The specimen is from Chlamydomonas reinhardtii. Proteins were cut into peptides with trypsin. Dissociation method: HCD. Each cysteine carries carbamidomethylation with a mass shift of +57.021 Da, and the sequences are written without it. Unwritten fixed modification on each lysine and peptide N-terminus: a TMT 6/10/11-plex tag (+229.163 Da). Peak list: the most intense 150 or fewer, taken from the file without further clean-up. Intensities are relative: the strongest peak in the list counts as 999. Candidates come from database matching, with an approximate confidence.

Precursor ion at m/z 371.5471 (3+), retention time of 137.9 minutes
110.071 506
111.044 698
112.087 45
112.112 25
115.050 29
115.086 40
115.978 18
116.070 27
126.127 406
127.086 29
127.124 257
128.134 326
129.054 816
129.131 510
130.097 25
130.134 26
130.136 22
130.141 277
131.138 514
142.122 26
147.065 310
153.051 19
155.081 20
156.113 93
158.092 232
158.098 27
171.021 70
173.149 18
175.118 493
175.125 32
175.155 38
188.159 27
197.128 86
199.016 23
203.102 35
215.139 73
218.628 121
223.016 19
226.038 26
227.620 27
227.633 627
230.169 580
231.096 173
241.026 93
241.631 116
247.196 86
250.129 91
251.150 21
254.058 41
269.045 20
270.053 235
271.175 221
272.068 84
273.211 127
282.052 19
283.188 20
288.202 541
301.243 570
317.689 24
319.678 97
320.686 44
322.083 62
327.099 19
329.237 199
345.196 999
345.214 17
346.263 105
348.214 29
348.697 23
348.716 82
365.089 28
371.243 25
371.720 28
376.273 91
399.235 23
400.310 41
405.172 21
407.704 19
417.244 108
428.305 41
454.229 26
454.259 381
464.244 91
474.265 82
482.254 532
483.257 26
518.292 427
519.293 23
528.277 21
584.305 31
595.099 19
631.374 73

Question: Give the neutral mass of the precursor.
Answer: First m/z − 1.00728, then × 3: 1111.619 Da.

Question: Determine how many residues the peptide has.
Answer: The peptide is 7 residues long.

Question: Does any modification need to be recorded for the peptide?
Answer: No, there is none to report.

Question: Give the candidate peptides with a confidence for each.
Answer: DHITEIR, probability 99%

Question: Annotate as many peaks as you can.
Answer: H immonium (110.07); R-NH3 immonium (112.09); reporter ion (126.13); reporter ion (127.12); reporter ion (128.13); reporter ion (129.13); reporter ion (130.13); reporter ion (130.14); reporter ion (130.14); reporter ion (131.14); y1-NH3 (158.09); y1 (175.12); int. IT-H2O (197.13); int. TE-CO (203.10); int. IT (215.14); tag ion (230.17); int. TE (231.10); b2(2+) (241.63); int. HI (251.15); y2-NH3 (271.18); y2 (288.20); b1 (345.20); b4(2+) (348.70); y3-H2O (399.24); y3 (417.24); a2 (454.26); b2-H2O (464.24); b2 (482.25); b2 M+1 (483.26); y4 (518.29); y4 M+1 (519.29); y5 (631.37)

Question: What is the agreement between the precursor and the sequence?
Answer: The calculated m/z is 371.5469, so the error is +0.5 ppm.

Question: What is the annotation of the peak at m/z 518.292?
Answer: That's y4 at m/z 518.292, in other words the last 4 residues (TEIR), charge 1+.